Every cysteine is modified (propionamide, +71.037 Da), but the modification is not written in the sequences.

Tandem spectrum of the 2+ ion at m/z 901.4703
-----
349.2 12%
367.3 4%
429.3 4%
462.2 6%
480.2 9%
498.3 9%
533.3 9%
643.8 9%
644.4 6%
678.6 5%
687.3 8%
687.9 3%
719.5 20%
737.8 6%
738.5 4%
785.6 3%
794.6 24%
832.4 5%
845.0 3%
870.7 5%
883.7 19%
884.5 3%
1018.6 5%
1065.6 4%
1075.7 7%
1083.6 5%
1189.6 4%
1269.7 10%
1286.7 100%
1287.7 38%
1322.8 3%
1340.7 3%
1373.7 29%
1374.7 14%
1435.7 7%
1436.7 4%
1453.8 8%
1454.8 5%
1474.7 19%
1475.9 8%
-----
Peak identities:
* 349.2 = y3+
* 429.3 = b4+
* 462.2 = y4+
* 498.3 = b5-H2O+
* 533.3 = y5+
* 643.8 = y12++
* 687.3 = y13++
* 719.5 = y6+
* 737.8 = y14++
* 785.6 = y15-H2O++
* 794.6 = y15++
* 832.4 = y7+
* 845.0 = y16++
* 1018.6 = y9+
* 1065.6 = b11-H2O+
* 1075.7 = y10+
* 1083.6 = b11+
* 1189.6 = y11+
* 1269.7 = b12+
* 1286.7 = y12+
* 1287.7 = y12+ isotope
* 1322.8 = b13-H2O+
* 1340.7 = b13+
* 1373.7 = y13+
* 1374.7 = y13+ isotope
* 1435.7 = b14-H2O+
* 1453.8 = b14+
* 1454.8 = b14+ isotope
* 1474.7 = y14+
* 1475.9 = y14+ isotope
Possible peptides:
1) ITITSPNGGEIWAISDK | 99%
Modified residues: none | Theoretical neutral mass: 1800.9258 Da | Bonds covered: 13 of 16 | Observed mass: 1800.926 Da

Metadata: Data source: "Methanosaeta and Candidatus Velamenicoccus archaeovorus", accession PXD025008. The sample: run type: fraction series; organism: Methanosaeta and Candidatus Velamenicoccus archaeovorus (enrichment culture); material: cells; medium: methanogenic medium with limonene as carbon source; extract: 10 000 S pellet (10kS cells); fraction: gel slice 02. Enzymatic digestion was performed using trypsin. Note that the data were acquired on LTQ Orbitrap Velos with CID fragmentation. MS2 resolution: low (0.5 m/z tolerance).